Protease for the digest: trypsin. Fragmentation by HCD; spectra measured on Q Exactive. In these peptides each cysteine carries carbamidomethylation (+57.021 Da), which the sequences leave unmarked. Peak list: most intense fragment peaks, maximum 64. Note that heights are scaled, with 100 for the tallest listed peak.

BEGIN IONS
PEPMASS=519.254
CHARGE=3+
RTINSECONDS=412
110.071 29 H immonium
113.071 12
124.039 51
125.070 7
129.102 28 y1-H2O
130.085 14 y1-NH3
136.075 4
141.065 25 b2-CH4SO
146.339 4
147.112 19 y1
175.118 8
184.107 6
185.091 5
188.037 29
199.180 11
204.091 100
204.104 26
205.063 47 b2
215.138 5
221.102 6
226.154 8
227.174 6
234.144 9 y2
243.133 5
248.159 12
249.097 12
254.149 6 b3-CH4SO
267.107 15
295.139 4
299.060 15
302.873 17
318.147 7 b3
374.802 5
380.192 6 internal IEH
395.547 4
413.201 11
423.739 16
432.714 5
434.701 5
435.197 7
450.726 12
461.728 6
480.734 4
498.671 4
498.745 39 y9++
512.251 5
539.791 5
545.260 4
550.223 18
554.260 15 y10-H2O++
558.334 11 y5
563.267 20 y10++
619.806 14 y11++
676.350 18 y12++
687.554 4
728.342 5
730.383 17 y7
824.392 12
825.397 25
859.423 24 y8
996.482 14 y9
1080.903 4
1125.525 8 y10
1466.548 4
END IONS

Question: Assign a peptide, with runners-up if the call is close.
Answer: GM(+15.99)IIEHEGDRPASK 0.99

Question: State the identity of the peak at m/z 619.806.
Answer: m/z 619.806 is assigned as y11++, that is, the last 11 residues (IEHEGDRPASK), charge 2+.

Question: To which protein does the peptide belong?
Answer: Sodium/calcium exchanger 1 (Slc8a1, P70414), residues 270 to 283 (not unique: other genes encoding it, 1).

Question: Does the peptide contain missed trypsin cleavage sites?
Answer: None.

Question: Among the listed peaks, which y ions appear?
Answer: y1, y2, y5, y7, y8, y9, y10, y11 and y12.